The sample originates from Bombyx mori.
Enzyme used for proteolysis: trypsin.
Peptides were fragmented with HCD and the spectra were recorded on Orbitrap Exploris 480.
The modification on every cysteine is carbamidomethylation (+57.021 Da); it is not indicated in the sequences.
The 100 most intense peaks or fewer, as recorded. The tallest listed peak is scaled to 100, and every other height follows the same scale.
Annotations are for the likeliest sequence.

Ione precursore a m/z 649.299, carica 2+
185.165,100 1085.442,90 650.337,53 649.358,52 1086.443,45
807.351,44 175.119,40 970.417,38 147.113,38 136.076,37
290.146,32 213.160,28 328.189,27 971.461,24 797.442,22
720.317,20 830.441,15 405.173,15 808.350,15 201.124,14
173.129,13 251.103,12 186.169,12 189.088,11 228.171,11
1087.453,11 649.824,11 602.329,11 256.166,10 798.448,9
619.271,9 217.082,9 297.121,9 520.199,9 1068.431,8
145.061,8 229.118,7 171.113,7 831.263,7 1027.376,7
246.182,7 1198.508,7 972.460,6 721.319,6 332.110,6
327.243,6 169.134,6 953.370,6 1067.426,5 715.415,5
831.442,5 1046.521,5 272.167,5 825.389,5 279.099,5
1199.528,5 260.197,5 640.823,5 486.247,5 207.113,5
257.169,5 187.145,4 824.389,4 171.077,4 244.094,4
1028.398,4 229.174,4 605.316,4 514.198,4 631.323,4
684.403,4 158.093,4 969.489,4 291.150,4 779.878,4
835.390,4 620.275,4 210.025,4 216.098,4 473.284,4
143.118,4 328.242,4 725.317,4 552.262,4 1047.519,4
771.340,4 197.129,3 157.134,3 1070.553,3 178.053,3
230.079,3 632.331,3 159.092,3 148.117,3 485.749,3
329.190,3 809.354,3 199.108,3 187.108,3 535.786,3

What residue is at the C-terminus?
Residue: arginine (R).

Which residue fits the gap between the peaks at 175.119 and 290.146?
Difference 115.027, in line with aspartate (D) (residue mass 115.027).

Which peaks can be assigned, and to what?
136.076,imm Y
158.093,y1-NH3
171.077,internal ST-H2O
173.129,internal TV-CO
175.119,y1
185.165,a2
186.169,a2 isotope
189.088,internal ST
201.124,internal TV
213.160,b2
229.118,internal ID
251.103,internal YS
279.099,internal DY
290.146,y2
291.150,y2 isotope
328.189,b3
329.190,b3 isotope
405.173,y3
520.199,y4
619.271,y5
620.275,y5 isotope
720.317,y6
721.319,y6 isotope
807.351,y7
808.350,y7 isotope
809.354,y7 2nd isotope
970.417,y8
1067.426,y9-H2O
1085.442,y9
1086.443,y9 isotope
1087.453,y9 2nd isotope

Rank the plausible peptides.
VIDYSTVDDDR
Conf.: 99%
Not ruled out: none in contention

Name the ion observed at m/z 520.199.
m/z 520.199 is labelled y4, which refers to the last 4 residues (DDDR), charge 1+.

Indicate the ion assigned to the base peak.
m/z 185.165 is labelled a2, which refers to the first 2 residues (VI), charge 1+, minus CO.

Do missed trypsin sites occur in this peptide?
No, none.